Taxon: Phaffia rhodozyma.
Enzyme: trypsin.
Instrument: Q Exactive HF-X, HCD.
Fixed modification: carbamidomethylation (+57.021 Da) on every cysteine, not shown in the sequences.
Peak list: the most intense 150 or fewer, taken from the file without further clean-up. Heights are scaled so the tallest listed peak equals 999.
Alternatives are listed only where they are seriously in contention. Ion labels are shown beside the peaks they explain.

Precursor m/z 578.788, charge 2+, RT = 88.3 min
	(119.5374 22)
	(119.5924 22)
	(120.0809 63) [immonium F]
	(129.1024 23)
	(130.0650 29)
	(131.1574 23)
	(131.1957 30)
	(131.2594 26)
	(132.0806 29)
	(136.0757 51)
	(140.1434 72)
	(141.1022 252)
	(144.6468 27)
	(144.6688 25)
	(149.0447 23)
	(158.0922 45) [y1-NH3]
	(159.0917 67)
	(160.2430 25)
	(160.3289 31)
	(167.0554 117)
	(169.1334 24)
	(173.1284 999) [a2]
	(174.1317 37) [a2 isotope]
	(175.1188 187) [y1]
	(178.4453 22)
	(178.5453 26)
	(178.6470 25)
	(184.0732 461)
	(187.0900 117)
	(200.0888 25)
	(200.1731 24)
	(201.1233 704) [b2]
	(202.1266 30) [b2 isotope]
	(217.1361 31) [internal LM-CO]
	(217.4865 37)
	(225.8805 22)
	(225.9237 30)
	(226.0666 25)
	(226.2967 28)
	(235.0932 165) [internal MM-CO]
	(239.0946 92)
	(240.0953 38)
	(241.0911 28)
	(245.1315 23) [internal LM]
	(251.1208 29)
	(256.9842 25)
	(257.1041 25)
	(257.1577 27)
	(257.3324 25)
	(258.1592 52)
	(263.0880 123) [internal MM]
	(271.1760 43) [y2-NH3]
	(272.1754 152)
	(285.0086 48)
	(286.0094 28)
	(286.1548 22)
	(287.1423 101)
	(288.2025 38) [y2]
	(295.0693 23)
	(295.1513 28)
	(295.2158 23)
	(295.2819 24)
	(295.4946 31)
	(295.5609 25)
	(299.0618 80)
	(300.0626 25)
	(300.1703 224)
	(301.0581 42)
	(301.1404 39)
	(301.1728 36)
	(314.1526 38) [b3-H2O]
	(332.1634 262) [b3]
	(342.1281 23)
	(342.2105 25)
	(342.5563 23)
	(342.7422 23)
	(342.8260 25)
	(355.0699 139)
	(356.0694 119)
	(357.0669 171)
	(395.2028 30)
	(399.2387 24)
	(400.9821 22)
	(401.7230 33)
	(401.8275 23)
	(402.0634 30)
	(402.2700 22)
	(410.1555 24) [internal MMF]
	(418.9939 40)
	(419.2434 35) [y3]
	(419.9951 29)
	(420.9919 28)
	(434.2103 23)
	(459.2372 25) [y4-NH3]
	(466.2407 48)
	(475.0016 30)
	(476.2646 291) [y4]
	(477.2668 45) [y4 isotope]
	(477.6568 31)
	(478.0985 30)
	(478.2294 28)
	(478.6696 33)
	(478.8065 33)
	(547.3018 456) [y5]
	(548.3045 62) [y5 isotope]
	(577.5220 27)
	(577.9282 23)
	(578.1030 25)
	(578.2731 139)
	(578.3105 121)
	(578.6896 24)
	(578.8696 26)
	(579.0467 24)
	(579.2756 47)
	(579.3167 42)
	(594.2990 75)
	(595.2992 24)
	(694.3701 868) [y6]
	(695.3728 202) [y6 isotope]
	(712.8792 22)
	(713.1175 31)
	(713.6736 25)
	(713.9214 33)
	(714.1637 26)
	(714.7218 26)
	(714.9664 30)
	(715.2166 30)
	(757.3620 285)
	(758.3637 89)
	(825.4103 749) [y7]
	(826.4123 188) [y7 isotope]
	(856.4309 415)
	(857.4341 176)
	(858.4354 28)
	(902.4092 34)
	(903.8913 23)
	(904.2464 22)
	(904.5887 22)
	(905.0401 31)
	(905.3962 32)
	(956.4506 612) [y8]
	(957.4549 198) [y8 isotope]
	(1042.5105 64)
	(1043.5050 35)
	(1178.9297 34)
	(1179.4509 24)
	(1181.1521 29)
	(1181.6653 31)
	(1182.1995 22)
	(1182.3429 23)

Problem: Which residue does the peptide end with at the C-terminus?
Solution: Arginine [R].

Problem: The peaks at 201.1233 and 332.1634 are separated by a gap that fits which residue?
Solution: The peaks are 131.0401 apart, matching methionine (M) with residue mass 131.0405.

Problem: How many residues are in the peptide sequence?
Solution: Its length is 10 residues.

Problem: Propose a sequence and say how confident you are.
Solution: SLMMFAGMLR, probability 99%

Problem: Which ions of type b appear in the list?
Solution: b2 and b3.

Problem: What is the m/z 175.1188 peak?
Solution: That peak, m/z 175.1188, is y1: the last residue (R), charge 1+.